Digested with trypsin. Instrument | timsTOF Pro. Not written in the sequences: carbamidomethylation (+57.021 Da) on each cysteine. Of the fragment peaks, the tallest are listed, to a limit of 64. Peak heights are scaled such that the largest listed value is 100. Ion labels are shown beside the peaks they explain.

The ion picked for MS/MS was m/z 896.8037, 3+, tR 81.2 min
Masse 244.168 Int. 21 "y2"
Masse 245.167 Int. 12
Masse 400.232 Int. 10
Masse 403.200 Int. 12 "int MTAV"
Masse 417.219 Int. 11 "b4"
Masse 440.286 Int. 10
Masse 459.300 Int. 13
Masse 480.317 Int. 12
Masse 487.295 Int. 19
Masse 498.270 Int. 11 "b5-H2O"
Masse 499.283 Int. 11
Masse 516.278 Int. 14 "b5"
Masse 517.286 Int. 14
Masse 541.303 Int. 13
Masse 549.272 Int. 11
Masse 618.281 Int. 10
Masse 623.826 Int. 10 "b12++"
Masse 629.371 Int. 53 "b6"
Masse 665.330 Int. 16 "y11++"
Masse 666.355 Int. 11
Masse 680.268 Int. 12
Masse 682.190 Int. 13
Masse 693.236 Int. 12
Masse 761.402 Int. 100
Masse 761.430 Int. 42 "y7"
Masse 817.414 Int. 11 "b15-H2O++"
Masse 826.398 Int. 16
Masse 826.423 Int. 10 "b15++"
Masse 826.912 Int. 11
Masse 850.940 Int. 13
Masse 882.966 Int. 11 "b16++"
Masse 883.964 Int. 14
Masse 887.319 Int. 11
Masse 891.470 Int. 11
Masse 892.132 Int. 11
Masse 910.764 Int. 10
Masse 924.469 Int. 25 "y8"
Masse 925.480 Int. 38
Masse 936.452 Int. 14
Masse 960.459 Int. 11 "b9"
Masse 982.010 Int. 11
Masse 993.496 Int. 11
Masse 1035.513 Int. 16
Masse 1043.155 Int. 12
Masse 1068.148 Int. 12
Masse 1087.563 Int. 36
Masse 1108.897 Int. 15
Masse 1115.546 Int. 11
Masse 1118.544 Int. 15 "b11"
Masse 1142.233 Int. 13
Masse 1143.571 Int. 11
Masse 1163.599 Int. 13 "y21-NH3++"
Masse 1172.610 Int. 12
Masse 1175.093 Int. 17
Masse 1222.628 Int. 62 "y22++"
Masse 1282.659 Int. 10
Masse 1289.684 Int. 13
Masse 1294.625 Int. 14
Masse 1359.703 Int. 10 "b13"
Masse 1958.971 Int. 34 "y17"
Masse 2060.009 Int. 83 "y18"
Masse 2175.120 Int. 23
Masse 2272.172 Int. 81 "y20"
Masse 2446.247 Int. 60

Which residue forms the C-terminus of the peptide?
The residue is lysine (K).

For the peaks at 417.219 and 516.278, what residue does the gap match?
Here the gap is 99.059, a match for valine (V) with its residue mass of 99.068.

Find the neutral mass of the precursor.
(m/z − 1.00728) × 3 = 2687.389 Da.

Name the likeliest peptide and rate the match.
LMTAVITDDASKIYELYGVDFVPK 99%

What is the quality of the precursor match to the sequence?
The error is +4.6 ppm relative to the theoretical m/z of 896.7995.

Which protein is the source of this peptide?
Transcriptional regulator, MarR family with acetyltransferase activity (SAMN05444388_10775, A0A1M5QMD6), residues 18 to 41.